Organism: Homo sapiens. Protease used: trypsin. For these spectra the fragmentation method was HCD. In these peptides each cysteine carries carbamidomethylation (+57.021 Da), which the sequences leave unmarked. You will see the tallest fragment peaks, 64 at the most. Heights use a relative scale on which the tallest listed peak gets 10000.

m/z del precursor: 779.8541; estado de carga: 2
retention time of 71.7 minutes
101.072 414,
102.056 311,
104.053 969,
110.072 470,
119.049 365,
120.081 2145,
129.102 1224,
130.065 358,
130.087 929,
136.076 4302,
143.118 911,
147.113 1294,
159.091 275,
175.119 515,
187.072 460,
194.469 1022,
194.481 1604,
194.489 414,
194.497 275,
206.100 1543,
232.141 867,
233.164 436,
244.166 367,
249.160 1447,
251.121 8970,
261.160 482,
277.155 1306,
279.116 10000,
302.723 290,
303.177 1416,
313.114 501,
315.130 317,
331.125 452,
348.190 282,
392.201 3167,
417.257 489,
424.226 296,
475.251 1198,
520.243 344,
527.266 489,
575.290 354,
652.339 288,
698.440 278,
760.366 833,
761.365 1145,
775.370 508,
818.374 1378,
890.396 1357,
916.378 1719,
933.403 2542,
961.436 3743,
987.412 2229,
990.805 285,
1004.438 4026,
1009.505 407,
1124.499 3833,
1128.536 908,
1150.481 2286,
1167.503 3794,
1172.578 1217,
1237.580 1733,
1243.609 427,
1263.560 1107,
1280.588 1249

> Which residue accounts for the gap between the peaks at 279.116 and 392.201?
It works out to 113.085, which fits leucine or isoleucine (L/I) (residue mass 113.084).

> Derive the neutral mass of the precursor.
Neutral mass = 2 × (m/z − 1.00728) = 1557.694 Da.

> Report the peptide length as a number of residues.
Number of residues: 13.

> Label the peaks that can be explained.
175.119 = y1 +R, 232.141 = y2 +G, 303.177 = y3 +A, 575.290 = y5 +DR(+0.98), 818.374 = y7 +NE, 933.403 = y8 +D, 1004.438 = y9 +A, 1167.503 = y10 +Y, 1280.588 = y11 +L, 279.116 = b2 +MF, 392.201 = b3 +L, 916.378 = y8-NH3, 987.412 = y9-NH3, 1150.481 = y10-NH3, 1263.560 = y11-NH3, 251.121 = a2, 187.072 = internal AD, 233.164 = internal FL-CO, 249.160 = internal LY-CO, 261.160 = internal FL, 277.155 = internal LY, 348.190 = internal LYA, 424.226 = internal FLY, 102.056 = E immonium, 104.053 = M immonium, 120.081 = F immonium, 136.076 = Y immonium

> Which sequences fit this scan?
MFLYADNEDR(+0.98)AGR, probability 95% or MFLYADN(+0.98)EDRAGR, probability 5%
The fragments leave the site open.

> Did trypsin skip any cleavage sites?
Zero missed sites.